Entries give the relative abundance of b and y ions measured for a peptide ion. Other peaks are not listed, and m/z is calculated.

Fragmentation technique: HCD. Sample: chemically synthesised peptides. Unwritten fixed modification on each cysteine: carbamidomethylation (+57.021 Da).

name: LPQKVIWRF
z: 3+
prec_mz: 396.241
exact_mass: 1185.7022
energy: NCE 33
mz_array: [166.09,211.14,322.19,339.20,424.76,508.27,537.32,621.35,720.42,848.51,976.57]
intensity_array: [71,3,15,16,6,79,17,74,74,100,27]
annotation: ["y1","b2","y2","b3","y6(2+)","y3","y8(2+)","y4","y5","y6","y7"]

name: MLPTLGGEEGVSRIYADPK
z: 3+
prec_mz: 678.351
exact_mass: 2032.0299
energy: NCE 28
mz_array: [147.11,244.17,245.13,443.23,553.30,710.86,739.37,795.91,846.43,894.96,951.50]
intensity_array: [4,100,14,1,2,3,22,20,14,63,2]
annotation: ["y1","y2","b2","b4","y10(2+)","y13(2+)","y14(2+)","y15(2+)","y16(2+)","y17(2+)","y18(2+)"]

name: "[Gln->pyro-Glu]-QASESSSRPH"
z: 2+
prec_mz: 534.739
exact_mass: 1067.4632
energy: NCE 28
mz_array: [156.08,183.08,253.13,270.11,292.15,335.67,399.15,400.19,408.68,409.23,443.70,457.20,479.22,486.18,496.26,583.29,670.33,799.37,816.35,886.40,913.40]
intensity_array: [11,4,42,20,2,24,21,15,2,13,39,1,4,15,42,79,100,8,36,2,4]
annotation: ["y1","b2","y2","b3","y5(2+)","y6(2+)","b4","y7(2+)","b8(2+)","y3","y8(2+)","b9(2+)","y9(2+)","b5","y4","y5","y6","y7","b8","y8","b9"]

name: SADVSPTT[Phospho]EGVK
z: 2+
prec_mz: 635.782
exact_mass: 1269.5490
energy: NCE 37
mz_array: [147.11,159.08,246.18,274.10,303.20,373.17,406.18,432.25,811.36,898.39,1112.49]
intensity_array: [29,44,3,100,14,7,10,13,20,14,2]
annotation: ["y1","b2","y2","b3","y3","b4","y7(2+)","y4","y7","y8","y10"]

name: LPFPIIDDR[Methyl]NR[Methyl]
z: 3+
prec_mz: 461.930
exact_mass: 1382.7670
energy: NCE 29
mz_array: [189.13,211.14,237.15,294.66,358.21,408.72,465.26,473.29,513.79,587.32,588.32,635.85]
intensity_array: [1,8,3,15,1,3,4,2,100,35,3,26]
annotation: ["y1","b2","y3(2+)","y4(2+)","b3","y6(2+)","y7(2+)","y3","y8(2+)","y9(2+)","y4","y10(2+)"]

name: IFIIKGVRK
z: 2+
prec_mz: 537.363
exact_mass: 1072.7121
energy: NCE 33
mz_array: [147.11,261.16,294.20,303.21,350.75,374.24,402.28,407.29,459.30,464.31,480.82,487.33,587.40,700.48,813.57,960.64]
intensity_array: [4,100,6,2,11,25,2,25,60,2,44,1,71,78,62,12]
annotation: ["y1","b2","y5(2+)","y2","y6(2+)","b3","y3","y7(2+)","y4","b8(2+)","y8(2+)","b4","y5","y6","y7","y8"]

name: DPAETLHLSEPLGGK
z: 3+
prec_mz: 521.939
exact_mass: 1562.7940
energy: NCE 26
mz_array: [147.11,204.13,213.09,236.15,261.16,284.12,382.68,400.73,413.17,439.22,469.26,471.29,482.74,514.21,525.80,547.26,576.32,595.79,600.34,627.30,640.85,676.36,687.37,724.89,764.36,800.45,937.51]
intensity_array: [1,2,20,5,5,13,7,1,5,2,16,17,1,2,10,1,24,1,4,2,38,100,19,6,3,13,4]
annotation: ["y1","y2","b2","y5(2+)","y3","b3","b7(2+)","y8(2+)","b4","b8(2+)","y9(2+)","y5","b9(2+)","b5","y10(2+)","b10(2+)","y11(2+)","b11(2+)","y6","b6","y12(2+)","y13(2+)","y7","y14(2+)","b7","y8","y9"]

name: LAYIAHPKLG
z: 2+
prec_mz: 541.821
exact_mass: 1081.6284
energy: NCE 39
mz_array: [185.13,189.12,276.17,311.69,317.22,348.19,368.23,414.27,449.76,461.28,532.31,551.33,622.37,669.37,735.45,894.52,898.51,969.55]
intensity_array: [48,9,4,4,20,34,5,100,7,2,2,14,23,2,18,2,17,12]
annotation: ["b2","y2","y5(2+)","y6(2+)","y3","b3","y7(2+)","y4","y8(2+)","b4","b5","y5","y6","b6","y7","b8","y8","y9"]

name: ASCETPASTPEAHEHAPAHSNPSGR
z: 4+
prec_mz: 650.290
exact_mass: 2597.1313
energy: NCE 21
mz_array: [159.08,319.11,448.15,461.73,549.20,565.26,598.95,627.96,651.64,683.99,717.67,760.68,814.03,847.39]
intensity_array: [2,3,5,1,14,3,2,3,3,100,25,10,4,3]
annotation: ["b2","b3","b4","y9(2+)","b5","y16(3+)","y17(3+)","y18(3+)","y19(3+)","y20(3+)","y21(3+)","y22(3+)","y23(3+)","y16(2+)"]

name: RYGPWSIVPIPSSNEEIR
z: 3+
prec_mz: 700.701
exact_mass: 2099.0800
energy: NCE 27
mz_array: [175.12,288.20,374.19,430.72,466.23,480.26,528.78,546.29,571.30,620.83,660.33,747.36,834.40,860.44,862.45,931.45,959.51,1044.53,1141.58,1169.65,1240.65]
intensity_array: [2,3,4,11,68,14,9,1,9,3,4,27,9,52,4,100,59,3,77,18,2]
annotation: ["y1","y2","y6(2+)","b7(2+)","y8(2+)","b8(2+)","b9(2+)","y4","y10(2+)","y11(2+)","y5","y6","y7","b7","y15(2+)","y8","b8","y9","y10","b10","y11"]